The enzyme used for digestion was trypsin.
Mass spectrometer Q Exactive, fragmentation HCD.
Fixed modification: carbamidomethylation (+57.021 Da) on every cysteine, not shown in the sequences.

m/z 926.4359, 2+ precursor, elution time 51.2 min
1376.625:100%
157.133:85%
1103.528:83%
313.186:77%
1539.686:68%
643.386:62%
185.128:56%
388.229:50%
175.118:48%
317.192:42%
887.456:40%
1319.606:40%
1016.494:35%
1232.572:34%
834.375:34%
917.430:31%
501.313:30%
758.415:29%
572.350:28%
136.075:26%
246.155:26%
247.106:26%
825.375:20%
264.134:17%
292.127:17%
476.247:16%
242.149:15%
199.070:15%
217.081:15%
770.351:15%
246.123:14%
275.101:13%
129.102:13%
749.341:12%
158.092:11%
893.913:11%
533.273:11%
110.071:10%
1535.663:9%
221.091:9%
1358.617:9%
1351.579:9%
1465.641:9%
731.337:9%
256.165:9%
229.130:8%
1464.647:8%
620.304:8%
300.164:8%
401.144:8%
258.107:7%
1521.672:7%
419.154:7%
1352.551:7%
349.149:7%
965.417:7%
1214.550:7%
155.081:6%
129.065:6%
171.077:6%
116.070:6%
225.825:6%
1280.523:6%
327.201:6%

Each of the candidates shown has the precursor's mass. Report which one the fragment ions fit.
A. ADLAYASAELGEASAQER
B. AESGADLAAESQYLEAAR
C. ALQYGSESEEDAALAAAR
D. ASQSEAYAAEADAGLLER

Answer: C

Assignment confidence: 99%
Peak assignments: y1 175.118 | y2 246.155 | y3 317.192 | y4 388.229 | y5 501.313 | y6 572.350 | y7 643.386 | y8 758.415 | y9 887.456 | y10 1016.494 | y11 1103.528 | y12 1232.572 | y13 1319.606 | y14 1376.625 | y15 1539.686 | y15²⁺ 770.351 | y16²⁺ 834.375 | b2 185.128 | b3 313.186 | b4 476.247 | b5 533.273 | b6 620.304 | b7 749.341 | b9 965.417 | b12 1280.523 | b14 1464.647 | y1-NH3 158.092 | y2-NH3 229.130 | y3-NH3 300.164 | y12-H2O 1214.550 | y14-H2O 1358.617 | y15-H2O 1521.672 | y16-H2O²⁺ 825.375 | b7-H2O 731.337 | a2 157.133 | parent-H2O²⁺ 917.430 | int SE-H2O 199.070 | int SE 217.081 | int YG 221.091 | int LQ 242.149 | int AAL 256.165 | int DAA 258.107 | int QY-CO 264.134 | int QY 292.127 | int AALA 327.201 | int QYG 349.149 | imm. Y 136.075 | b14 isotope 1465.641